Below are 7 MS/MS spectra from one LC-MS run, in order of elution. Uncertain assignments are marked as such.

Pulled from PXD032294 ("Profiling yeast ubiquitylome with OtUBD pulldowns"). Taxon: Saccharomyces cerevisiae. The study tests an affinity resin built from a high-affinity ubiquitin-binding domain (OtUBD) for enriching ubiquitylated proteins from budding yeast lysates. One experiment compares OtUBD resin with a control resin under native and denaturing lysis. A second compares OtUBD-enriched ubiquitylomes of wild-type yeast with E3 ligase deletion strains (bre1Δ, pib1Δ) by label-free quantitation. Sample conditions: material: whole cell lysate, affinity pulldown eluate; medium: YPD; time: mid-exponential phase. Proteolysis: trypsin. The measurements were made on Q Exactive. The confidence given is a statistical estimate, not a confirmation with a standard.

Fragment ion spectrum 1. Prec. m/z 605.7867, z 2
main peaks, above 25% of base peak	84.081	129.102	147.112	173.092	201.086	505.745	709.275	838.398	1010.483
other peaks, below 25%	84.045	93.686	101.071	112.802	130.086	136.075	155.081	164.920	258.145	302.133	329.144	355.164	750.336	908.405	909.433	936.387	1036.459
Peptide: not identified

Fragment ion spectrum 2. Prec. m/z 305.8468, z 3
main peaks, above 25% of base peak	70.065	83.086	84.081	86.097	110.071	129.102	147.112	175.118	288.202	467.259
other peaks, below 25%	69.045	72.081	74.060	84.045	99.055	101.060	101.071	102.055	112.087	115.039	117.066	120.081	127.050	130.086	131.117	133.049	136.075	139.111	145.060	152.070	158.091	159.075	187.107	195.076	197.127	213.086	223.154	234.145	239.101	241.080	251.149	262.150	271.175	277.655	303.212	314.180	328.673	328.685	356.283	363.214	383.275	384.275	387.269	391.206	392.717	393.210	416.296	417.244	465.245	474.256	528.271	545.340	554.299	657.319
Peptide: QELERLK
Reliability: 20%
Close rivals: QELEKIR, probability 20%; something else, probability 60%
Fragment ions, assuming the first: 74.060: y1++, 84.045: imm E-H2O, 84.081: imm K-NH3, 86.097: imm L/I, 101.071: a1, 102.055: imm E, 112.087: imm R-NH3, 129.102: y1-H2O, 130.086: y1-NH3, 147.112: y1, 241.080: b2-NH3, 328.673: b5++, 416.296: y3, 545.340: y4

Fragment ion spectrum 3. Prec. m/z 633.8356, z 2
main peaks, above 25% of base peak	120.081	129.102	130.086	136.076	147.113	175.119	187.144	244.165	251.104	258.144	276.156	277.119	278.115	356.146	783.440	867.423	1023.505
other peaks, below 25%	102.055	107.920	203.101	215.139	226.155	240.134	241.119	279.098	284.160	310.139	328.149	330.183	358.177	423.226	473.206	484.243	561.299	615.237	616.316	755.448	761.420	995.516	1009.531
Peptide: none found

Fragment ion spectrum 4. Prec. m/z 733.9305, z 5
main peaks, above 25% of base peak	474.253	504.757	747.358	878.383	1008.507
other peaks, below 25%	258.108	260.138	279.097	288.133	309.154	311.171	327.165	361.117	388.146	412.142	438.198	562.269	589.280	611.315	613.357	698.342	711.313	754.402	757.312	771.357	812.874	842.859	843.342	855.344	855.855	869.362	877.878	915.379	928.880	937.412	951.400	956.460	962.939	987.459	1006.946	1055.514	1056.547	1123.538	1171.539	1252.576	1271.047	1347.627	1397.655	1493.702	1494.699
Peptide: not identified

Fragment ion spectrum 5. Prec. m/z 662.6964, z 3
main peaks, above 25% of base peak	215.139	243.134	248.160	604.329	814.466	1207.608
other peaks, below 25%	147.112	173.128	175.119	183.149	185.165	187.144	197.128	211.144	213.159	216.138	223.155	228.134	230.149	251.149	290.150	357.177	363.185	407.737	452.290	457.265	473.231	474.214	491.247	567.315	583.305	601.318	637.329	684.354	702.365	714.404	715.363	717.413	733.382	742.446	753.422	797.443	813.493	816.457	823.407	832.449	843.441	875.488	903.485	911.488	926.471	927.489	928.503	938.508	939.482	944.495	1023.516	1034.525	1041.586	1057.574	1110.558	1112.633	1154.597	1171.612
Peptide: no reliable match

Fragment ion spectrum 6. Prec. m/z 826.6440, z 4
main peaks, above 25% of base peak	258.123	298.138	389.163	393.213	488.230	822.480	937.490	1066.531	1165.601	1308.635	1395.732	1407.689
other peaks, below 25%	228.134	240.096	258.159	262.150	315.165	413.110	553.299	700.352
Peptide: not identified

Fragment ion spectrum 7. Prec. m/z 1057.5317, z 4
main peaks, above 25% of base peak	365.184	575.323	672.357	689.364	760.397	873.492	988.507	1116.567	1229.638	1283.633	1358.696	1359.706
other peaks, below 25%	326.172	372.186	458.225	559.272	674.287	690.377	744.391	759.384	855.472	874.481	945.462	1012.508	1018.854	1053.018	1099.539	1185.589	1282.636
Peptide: no confident match